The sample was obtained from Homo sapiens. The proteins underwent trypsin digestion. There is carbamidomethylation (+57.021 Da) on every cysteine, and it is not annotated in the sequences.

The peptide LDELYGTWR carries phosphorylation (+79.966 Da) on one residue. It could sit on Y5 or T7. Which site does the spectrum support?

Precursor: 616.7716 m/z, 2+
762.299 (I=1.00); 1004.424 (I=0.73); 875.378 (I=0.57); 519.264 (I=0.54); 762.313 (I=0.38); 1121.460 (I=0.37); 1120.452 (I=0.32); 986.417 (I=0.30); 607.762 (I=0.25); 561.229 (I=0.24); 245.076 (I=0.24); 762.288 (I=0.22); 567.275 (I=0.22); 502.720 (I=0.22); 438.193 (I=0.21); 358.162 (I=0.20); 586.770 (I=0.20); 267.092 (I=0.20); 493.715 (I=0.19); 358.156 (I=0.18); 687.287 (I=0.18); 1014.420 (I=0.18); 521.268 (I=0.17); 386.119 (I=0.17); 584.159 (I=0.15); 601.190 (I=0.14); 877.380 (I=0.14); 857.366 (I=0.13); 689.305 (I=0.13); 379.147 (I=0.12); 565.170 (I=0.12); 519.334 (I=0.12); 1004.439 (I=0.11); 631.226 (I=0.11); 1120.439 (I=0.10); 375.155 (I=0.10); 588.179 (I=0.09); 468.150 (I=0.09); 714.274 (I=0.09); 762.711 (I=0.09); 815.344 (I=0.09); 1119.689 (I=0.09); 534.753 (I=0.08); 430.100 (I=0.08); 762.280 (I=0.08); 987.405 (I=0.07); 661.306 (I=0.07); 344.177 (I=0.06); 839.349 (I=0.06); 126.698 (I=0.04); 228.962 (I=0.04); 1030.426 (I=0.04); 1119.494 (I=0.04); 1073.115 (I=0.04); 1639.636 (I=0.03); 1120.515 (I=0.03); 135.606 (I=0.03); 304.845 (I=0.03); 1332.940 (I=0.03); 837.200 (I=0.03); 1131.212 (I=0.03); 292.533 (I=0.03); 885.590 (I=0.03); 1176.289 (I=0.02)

The signal assigned to y4 at 519.264 and b5 at 714.274 is compatible with Y5 and not with T7. The peptide is LDELY[+79.9663]GTWR, with the modification on Y5.

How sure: 0.99
Ion assignments:
  245.076 int(DE)
  344.177 y2-17
  358.162 b3
  438.193 y6(2+)
  493.715 y7-18(2+)
  502.720 y7(2+)
  519.264 y4
  601.190 int(DELY[+79.9663])
  607.762 precursor-18(2+)
  714.274 b5
  762.299 y5
  857.366 y6-18
  875.378 y6
  986.417 y7-18
  987.405 y7-17
  1004.424 y7